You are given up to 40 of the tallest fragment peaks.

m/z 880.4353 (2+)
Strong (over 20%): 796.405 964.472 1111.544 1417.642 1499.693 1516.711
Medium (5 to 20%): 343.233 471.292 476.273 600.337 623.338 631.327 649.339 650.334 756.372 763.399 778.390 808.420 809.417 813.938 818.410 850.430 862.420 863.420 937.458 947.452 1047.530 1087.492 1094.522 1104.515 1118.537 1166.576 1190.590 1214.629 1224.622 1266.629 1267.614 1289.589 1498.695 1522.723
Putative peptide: GLFSMLFNSYEQVPK (confidence 0.99)
Calculated monoisotopic mass: 1758.8651 Da
Mass error: -5.1 ppm
Cleavages seen: 9 of 14
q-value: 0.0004
Order not fixed by the main ion series: G1-M5, P14-K15
Interpreted peaks: 343.23 -> y3, 471.29 -> y4, 600.34 -> y5, 631.33 -> b6-H2O, 649.34 -> b6, 763.40 -> y6, 778.39 -> b7-H2O, 796.41 -> b7, 850.43 -> y7, 947.45 -> y8-NH3, 964.47 -> y8, 1094.52 -> y9-NH3, 1111.54 -> y9, 1224.62 -> y10, 1289.59 -> b11, 1417.64 -> b12, 1498.70 -> b13-H2O, 1499.69 -> b13-NH3, 1516.71 -> b13

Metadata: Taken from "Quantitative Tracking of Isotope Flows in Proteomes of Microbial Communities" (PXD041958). Conditions of this sample: organism: acid mine drainage microbial community; material: biofilm; time: time point 0; setting: laboratory bioreactor, 40 °C, aerobic. The protease here was trypsin. For these measurements the instrument was LTQ Orbitrap Velos and fragmentation was done by CID.